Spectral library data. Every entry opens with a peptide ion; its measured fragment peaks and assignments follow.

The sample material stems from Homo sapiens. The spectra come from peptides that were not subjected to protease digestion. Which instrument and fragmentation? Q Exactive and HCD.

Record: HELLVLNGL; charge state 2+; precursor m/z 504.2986
70.066  15%
72.081  33% (imm(V))
73.066  17%
74.061  14%
75.045  7%
86.097  100% (imm(L/I))
87.056  5% (imm(N))
89.060  22%
104.071  6%
110.072  8% (imm(H))
118.087  11%
120.081  19%
122.081  23%
129.102  9%
131.070  8%
132.102  27% (y1)
133.086  16%
134.081  11%
143.118  5%
147.102  19%
152.092  9%
189.087  7%
189.124  12% (y2)
201.124  12%
215.139  7% (int. EL-CO)
217.082  6%
219.134  16%
219.174  8%
229.118  7%
240.134  7%
243.134  7% (int. EL)
267.109  7% (b2)
268.130  11%
285.166  73%
286.140  5% (y3-NH3)
353.218  6% (b6++)
380.194  6% (b3)
493.278  14% (b4)
592.345  29% (b5)
705.428  10% (b6)
Certainty: 0.95

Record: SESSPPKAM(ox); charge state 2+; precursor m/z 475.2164
70.066  9% (imm(P))
72.082  12%
84.045  3% (imm(E-H2O))
84.081  20% (imm(K-NH3))
86.097  10%
102.055  7% (imm(E))
104.071  5%
110.071  5%
122.081  4%
126.055  5%
129.102  18%
147.076  6% (int. SS-CO)
154.050  13%
157.061  4% (int. SS-H2O)
166.053  6% (y1)
171.077  13%
173.092  4% (y2-CH4SO)
175.071  5% (int. SS)
189.087  69% (a2)
199.072  3% (b2-H2O)
217.082  75% (b2)
280.149  30% (y5++)
286.103  14% (b3-H2O)
304.114  10% (b3)
323.207  10% (int. PPK)
345.139  3%
349.170  4%
355.125  6%
358.176  4% (y7-H2O++)
373.135  11% (b4-H2O)
462.238  22% (y4)
465.736  5%
466.222  5%
495.292  13% (y5-CH4SO)
559.291  100% (y5)
646.322  19% (y6)
669.357  5% (y7-CH4SO)
690.344  4%
733.354  40% (y7)
819.379  3%
Certainty: 0.99

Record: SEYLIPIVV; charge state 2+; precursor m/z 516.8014
72.082  100% (imm(V))
73.066  19%
75.045  15%
86.097  77% (imm(L/I))
87.045  11%
89.060  40%
104.071  9%
113.060  9%
118.087  24% (y1)
119.049  35%
120.081  89%
122.081  17%
129.055  9%
131.070  26%
132.102  16%
133.086  42%
136.076  18% (imm(Y))
143.107  7%
147.102  19%
149.081  13%
166.086  36%
177.112  11%
183.149  11% (int. IP-CO)
189.087  10% (a2)
207.113  8%
211.144  20% (int. IP)
217.082  15% (b2)
217.155  23% (y2)
285.166  24%
310.213  11% (int. PIV)
313.154  8%
350.192  8%
380.145  29% (b3)
427.291  11% (y4)
493.230  29% (b4)
535.186  8%
588.303  7% (b5-H2O)
606.315  18% (b5)
648.270  7%
703.366  15% (b6)
Certainty: 0.99

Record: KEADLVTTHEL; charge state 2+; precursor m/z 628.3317
102.055  14% (imm(E))
104.071  29%
110.072  34% (imm(H))
120.081  13%
122.081  21%
129.102  100%
132.102  30% (y1)
136.076  27%
147.102  44%
166.053  8%
187.071  13%
189.087  16%
201.087  9%
203.103  18%
215.139  13%
217.082  31%
231.097  14%
240.134  22% (b2-H2O)
243.134  28% (y2-H2O)
357.250  16%
398.204  19% (y3)
457.306  10%
489.258  10% (b9-H2O++)
498.264  22% (b9++)
544.358  11%
562.783  28% (b10++)
586.354  11%
600.297  17% (y5)
618.812  12%
619.318  25% (precursor-H2O++)
699.453  17%
765.419  20%
812.434  8%
858.455  12% (b8)
915.514  55%
995.479  10%
996.496  14%
998.521  15% (y9)
999.510  8%
1127.564  11% (y10)
Certainty: 0.99

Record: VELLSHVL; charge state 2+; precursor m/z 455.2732
70.066  12%
72.082  100% (imm(V))
84.045  5% (imm(E-H2O))
84.081  11%
86.097  86% (imm(L/I))
89.060  5%
102.055  12% (imm(E))
102.092  13%
104.071  20%
110.072  9% (imm(H))
119.049  8%
120.081  14%
122.081  28%
123.117  19%
129.102  16%
132.102  18% (y1)
143.094  9%
184.133  6%
193.138  5%
201.123  62% (a2)
202.108  17%
213.087  13%
225.098  8% (int. SH)
229.118  59% (b2)
284.185  6%
324.167  9% (int. SHV)
326.170  8%
338.182  6% (int. LSH)
342.205  6% (b3)
343.208  7%
368.230  8% (y3)
406.197  10%
437.254  10% (y4-H2O)
451.267  10% (int. LLSH)
522.342  7%
550.335  23% (y5-H2O)
568.346  14% (y5)
679.376  6% (b6)
681.430  28% (y6)
810.470  10% (y7)
Certainty: 0.99